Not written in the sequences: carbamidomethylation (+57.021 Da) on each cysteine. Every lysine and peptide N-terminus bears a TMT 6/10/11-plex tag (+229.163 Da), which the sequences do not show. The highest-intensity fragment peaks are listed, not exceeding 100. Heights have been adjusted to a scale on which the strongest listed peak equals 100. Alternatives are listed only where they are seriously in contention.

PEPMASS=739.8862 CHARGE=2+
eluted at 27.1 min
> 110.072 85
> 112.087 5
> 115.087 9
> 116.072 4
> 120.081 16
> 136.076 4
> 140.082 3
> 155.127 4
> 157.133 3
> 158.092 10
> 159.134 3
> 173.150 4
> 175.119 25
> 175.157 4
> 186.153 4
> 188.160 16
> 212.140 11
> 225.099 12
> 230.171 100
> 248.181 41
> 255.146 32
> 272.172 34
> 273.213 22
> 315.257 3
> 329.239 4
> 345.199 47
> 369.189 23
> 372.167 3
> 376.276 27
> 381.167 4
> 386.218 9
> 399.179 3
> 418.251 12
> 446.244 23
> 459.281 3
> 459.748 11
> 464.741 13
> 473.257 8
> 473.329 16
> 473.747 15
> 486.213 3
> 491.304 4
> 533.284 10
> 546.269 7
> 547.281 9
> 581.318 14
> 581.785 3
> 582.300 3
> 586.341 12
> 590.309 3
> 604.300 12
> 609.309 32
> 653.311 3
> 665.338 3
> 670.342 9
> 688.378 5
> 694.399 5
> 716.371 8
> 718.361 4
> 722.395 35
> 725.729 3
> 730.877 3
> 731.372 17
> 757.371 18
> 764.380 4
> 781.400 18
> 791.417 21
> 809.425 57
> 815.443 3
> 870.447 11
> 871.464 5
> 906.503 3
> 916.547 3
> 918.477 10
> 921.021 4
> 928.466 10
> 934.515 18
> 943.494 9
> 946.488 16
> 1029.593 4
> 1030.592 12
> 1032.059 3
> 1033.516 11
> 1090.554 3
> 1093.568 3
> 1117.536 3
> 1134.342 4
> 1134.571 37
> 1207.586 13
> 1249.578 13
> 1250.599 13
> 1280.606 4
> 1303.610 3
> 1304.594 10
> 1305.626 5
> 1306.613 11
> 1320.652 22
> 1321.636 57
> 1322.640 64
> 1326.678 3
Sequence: DTYLSHFNPR
Probability: 99%
Close rivals: none in contention
Chemical formula: C64[13C]4H100N17[15N]O19
Theoretical neutral mass: 1477.7517 Da
Precursor mass error: +4.2 ppm
Share of listed intensity explained: 59%
From protein: Nicotinamide N-methyltransferase (NNMT, P40261)
Location: 9-18
Observed mass: 1477.758 Da
Order taken from the database: none
Explained peaks: 230.171 intact tag, 110.072 H immonium, 809.425 b5, 345.199 b1, 1134.571 y9, 722.395 b4, 272.172 y2, 255.146 y2-NH3, 609.309 b3, 175.119 y1, 369.189 y3-NH3, 446.244 b2, 791.417 b5-H2O, 757.371 y6, 731.372 precursor-NH3++, 120.081 F immonium, 946.488 b6, 473.747 b6++, 581.318 a3, 464.741 b6-H2O++, 1207.586 b8, 418.251 a2, 604.300 b8++, 225.099 int. SH, 870.447 y7, 1033.516 y8, 533.284 y4, 928.466 b6-H2O, 158.092 y1-NH3, 547.281 b7++, 670.342 y5, 386.218 y3, 112.087 R-NH3 immonium, 694.399 a4, 136.076 Y immonium, 486.213 int. SHFN, 730.877 precursor-H2O++, 1117.536 y9-NH3, 372.167 int. SHF, 653.311 y5-NH3, 1093.568 b7, 399.179 int. HFN

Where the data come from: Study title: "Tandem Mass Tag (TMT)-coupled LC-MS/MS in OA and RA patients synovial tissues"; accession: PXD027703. This sample is of Homo sapiens origin. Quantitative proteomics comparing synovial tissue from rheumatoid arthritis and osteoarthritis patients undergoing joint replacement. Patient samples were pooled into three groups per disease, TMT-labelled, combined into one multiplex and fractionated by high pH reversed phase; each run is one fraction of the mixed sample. Conditions of this sample: run type: fraction series; material: synovial tissue; mixed groups: rheumatoid arthritis pools and osteoarthritis pools; extract: high pH reversed-phase peptide fraction. Enzymatic digestion was performed using trypsin. Acquisition details: instrument Q Exactive, fragmentation HCD.